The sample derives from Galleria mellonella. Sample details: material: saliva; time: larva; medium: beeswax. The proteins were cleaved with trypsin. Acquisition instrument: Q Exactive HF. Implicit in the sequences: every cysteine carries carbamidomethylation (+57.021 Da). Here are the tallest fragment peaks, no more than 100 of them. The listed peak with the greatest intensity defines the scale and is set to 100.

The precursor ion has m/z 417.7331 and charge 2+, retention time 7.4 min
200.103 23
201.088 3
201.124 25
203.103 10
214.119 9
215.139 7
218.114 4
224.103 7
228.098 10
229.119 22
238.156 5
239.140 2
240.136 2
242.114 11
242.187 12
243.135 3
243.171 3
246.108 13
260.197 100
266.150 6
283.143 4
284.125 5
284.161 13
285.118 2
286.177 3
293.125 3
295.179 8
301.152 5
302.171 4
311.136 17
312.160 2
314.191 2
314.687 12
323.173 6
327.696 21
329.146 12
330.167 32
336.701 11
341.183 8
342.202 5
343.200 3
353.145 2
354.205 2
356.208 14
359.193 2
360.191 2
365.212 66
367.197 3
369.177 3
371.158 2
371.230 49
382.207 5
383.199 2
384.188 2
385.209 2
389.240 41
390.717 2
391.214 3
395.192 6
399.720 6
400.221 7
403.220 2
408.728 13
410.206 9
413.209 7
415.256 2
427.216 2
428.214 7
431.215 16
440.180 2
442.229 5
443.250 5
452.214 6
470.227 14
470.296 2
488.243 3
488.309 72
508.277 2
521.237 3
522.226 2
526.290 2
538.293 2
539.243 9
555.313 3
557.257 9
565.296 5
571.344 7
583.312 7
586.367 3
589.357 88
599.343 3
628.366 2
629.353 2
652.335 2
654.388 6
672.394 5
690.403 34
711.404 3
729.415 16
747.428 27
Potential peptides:
* SGTTVELK, secure
Modifications: none; Matched intensity: 70%; Order not fixed by the main ion series: L7-K8
Peak annotations: 201.124 int TV | 203.103 int TT | 215.139 int EL-CO | 218.114 a3 | 228.098 b3-H2O | 229.119 int VE | 242.187 y2-H2O | 243.135 int EL | 243.171 y2-NH3 | 246.108 b3 | 260.197 y2 | 284.161 int TTV-H2O | 286.177 y5-H2O²⁺ | 295.179 y5²⁺ | 302.171 int TTV | 329.146 b4-H2O | 330.167 int TVE | 336.701 y6-H2O²⁺ | 342.202 int VEL | 359.193 int GTTV | 365.212 y7-H2O²⁺ | 371.230 y3-H2O | 389.240 y3 | 408.728 parent-H2O²⁺ | 428.214 b5-H2O | 431.215 int TTVE | 443.250 int TVEL | 470.296 y4-H2O | 488.309 y4 | 557.257 b6-H2O | 571.344 y5-H2O | 589.357 y5 | 672.394 y6-H2O | 690.403 y6 | 729.415 y7-H2O | 747.428 y7